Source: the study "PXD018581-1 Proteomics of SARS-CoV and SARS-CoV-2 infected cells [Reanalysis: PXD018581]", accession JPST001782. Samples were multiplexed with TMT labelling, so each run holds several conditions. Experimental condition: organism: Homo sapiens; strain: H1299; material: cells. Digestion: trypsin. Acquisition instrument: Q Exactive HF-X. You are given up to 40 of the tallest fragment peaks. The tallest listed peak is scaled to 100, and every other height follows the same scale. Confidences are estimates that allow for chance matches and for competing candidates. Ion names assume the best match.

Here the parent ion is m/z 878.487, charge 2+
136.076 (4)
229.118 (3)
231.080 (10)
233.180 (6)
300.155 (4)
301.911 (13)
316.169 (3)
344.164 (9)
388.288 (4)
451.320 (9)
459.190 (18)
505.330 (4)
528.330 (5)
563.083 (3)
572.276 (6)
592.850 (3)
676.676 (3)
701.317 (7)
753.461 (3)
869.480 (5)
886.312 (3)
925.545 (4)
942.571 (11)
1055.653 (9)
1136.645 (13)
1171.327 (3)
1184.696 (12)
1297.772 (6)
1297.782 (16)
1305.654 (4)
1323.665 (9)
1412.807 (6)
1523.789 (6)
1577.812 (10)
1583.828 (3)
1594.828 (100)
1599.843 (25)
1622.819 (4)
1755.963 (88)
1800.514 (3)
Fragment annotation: none
Assignment: unknown